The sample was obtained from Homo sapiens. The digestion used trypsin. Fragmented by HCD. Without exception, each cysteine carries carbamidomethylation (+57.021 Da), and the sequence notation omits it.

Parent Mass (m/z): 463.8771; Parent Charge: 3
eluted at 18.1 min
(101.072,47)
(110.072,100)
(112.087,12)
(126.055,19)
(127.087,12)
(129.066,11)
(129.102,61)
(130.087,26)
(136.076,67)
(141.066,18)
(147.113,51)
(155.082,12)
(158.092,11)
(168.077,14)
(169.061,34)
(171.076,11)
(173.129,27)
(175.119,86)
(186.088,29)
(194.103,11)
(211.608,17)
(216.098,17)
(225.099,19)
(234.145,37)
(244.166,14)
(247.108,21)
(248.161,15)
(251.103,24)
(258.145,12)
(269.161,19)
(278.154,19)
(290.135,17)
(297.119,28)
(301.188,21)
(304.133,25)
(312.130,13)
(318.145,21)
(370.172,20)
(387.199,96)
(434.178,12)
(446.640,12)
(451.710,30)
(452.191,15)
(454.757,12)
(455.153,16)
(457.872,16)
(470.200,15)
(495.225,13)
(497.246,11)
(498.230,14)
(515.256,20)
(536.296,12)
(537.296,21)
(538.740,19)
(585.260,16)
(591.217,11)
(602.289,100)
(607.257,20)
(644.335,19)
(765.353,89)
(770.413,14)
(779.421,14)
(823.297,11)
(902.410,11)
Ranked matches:
1. QGQSSHYSQPDR (confidence 0.99)
PTMs: none
Formula: C56H84N20O22
Theoretical neutral mass: 1388.6069 Da
Precursor mass error: +1.8 ppm
From protein: Repetin (RPTN, Q6XPR3)
Species: Homo sapiens
Residues the ladder does not order: Q1-G2, P10-D11
Peak labels: 175.119 y1, 387.199 y3, 194.103 y3^2+, 515.256 y4, 602.289 y5, 765.353 y6, 902.410 y7, 451.710 y7^2+, 495.225 y8^2+, 538.740 y9^2+, 186.088 b2, 370.172 y3-NH3, 497.246 y4-H2O, 498.230 y4-NH3, 585.260 y5-NH3, 168.077 b2-H2O, 169.061 b2-NH3, 297.119 b3-NH3, 470.200 b5-H2O, 607.257 b6-H2O, 304.133 b6-H2O^2+, 101.072 a1, 158.092 a2, 457.872 precursor-H2O^3+, 216.098 internal-QS, 225.099 internal-SH, 251.103 internal-YS, 312.130 internal-SSH, 110.072 Imm-H, 112.087 Imm-R-NH3, 136.076 Imm-Y